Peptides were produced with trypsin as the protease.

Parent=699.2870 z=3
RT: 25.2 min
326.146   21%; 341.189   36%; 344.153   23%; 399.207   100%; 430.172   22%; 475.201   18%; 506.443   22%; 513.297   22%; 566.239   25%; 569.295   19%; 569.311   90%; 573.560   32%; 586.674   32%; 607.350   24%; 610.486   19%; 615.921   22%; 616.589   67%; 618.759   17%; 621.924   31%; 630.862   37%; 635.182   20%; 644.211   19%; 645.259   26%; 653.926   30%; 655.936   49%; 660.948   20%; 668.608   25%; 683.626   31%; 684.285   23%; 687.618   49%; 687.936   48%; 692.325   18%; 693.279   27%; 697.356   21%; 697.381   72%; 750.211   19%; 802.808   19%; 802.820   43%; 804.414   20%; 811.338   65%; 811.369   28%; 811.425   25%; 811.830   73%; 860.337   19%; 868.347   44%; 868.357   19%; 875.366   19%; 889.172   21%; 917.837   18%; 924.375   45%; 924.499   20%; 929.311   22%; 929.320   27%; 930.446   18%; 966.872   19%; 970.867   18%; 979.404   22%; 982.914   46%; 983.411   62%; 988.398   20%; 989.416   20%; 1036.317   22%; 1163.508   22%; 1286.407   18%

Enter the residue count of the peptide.
Peptide length = 16 residues.

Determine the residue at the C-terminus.
Arginine, i.e. R.

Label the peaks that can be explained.
mz,ion
326.146,internal-NPN
399.207,y3+
475.201,b4+
569.311,y5+
621.924,y14+++
693.279,precursor-H2O+++
697.381,y6+
802.820,y12-NH3++
811.338,y12++
868.357,y13++
924.499,y8+
929.320,b7+
982.914,y15++
983.411,y15++ isotope
1286.407,b9+

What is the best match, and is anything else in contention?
{"MTQNPNY[Phospho]Y[Phospho]NLQGISHR": "high"}